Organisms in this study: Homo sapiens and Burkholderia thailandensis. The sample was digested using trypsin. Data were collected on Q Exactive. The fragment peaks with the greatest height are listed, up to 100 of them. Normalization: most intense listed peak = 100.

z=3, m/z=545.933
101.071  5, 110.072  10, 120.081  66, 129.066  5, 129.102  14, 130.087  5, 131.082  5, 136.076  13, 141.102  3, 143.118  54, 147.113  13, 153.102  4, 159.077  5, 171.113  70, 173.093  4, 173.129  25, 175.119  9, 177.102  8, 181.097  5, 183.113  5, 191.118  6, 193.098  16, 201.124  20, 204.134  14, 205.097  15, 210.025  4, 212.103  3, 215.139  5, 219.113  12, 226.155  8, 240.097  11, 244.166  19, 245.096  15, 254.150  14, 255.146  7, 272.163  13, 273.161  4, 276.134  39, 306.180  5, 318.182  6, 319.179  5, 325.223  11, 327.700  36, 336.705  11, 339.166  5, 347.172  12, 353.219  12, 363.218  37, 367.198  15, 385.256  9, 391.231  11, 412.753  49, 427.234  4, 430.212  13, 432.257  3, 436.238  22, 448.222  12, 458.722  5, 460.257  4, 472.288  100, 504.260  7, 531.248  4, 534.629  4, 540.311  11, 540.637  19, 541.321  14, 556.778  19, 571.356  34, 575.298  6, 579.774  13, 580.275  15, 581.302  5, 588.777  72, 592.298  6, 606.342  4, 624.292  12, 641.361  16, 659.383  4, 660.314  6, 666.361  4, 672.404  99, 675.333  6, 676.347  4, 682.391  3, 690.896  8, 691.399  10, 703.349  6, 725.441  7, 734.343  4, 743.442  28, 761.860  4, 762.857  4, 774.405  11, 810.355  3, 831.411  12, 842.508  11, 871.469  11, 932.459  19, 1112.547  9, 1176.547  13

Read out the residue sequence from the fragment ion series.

Precursor neutral mass is 1634.777 Da (m/z 545.933, charge state 3+).

y series, C-terminal residue first, counted from water plus a proton (19.018):
y1 147.113: +128.095 = K
y2 204.134: +57.021 = G
y3 367.198: +163.064 = Y
y4 504.260: +137.062 = H
y5 575.298: +71.038 = A
y6 703.349: +128.051 = Q
y? 831.411: +128.062 = a gap that fits Q, or A + G (order open)
y? 932.459: +101.048 = T
y? 1176.547: +244.088 = a gap that fits D + E, or M(+15.99) + P (order open)
The whole peptide (MH+) lies 459.24 above the last y ion, matching an unread stretch

b series, read from the N-terminus, beginning at a proton (1.007):
b2 171.113: +170.106 = a gap that fits A + V, or G + L/I (order open)
b3 318.182: +147.069 = F
b5 460.257: +142.075 = maybe A + A

What the steps support is [170.106 Da]F[142.075 Da][244.088 Da]T[128.062 Da]QAHYGK; they leave the rest open.

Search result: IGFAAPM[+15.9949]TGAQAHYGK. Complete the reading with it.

170.106 = IG (calculated 170.106)
142.075 = AA (calculated 142.074)
244.088 = PM[+15.9949] (calculated 244.088)
128.062 = GA (calculated 128.059)
Peptide mass: 1634.788 Da (calculated).

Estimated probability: 90%
Fragment assignments: [(147.113, "y1"), (204.134, "y2"), (367.198, "y3"), (504.260, "y4"), (575.298, "y5"), (703.349, "y6"), (831.411, "y8"), (932.459, "y9"), (1176.547, "y11"), (588.777, "y11^2"), (624.292, "y12^2"), (761.860, "y15^2"), (171.113, "b2"), (318.182, "b3"), (460.257, "b5"), (129.102, "y1-18"), (130.087, "y1-17"), (531.248, "y10-18^2"), (1112.547, "y11-64"), (556.778, "y11-64^2"), (579.774, "y11-18^2"), (592.298, "y12-64^2"), (153.102, "b2-18"), (143.118, "a2"), (276.134, "internal-GFA"), (347.172, "internal-GFAA"), (101.071, "Q immonium"), (110.072, "H immonium"), (120.081, "F immonium"), (136.076, "Y immonium"), (580.275, "y11-18^2 iso1")]